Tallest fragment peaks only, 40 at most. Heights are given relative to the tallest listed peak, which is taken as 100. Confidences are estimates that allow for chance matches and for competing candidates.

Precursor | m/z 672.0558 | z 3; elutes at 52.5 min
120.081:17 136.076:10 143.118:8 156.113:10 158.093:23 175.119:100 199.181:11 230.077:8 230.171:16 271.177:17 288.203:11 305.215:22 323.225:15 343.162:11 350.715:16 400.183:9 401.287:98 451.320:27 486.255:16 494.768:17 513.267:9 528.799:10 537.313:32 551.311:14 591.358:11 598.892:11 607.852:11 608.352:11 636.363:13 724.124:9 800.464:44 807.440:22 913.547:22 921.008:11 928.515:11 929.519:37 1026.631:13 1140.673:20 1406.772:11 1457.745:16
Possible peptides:
1. [+304.2071]-FRHENIIGINDIIR, high
Mods: a TMTpro tag on the N-terminus | Elemental formula: C84[13C]7H149N25[15N]2O24 | Monoisotopic mass: 2013.1444 Da | Precursor mass error: +0.6 ppm | Explained intensity: 67% | Cleavages seen: 9 of 13 | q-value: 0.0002 | Residues whose order the peaks leave open: F1-R2, H3-E4, I9-D11
Fragment assignments: Imm-F = 120.081, y1-NH3 = 158.093, y1 = 175.119, internal ND = 230.077, y2-NH3 = 271.177, y2 = 288.203, tag ion = 305.215, internal IND = 343.162, internal GIND = 400.183, y3 = 401.287, b5-NH3^2 = 486.255, b5^2 = 494.768, b6^2 = 551.311, b2-NH3 = 591.358, b7^2 = 607.852, b7^2+i = 608.352, b8^2 = 636.363, y7 = 800.464, b11^2 = 807.440, y8 = 913.547, y9 = 1026.631, y10 = 1140.673, y12 = 1406.772

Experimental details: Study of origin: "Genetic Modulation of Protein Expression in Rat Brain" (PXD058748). Sample origin: Rattus norvegicus. Sample details: material: whole brain. The digest was prepared with trypsin. Instrument = Orbitrap Fusion; fragmentation = HCD.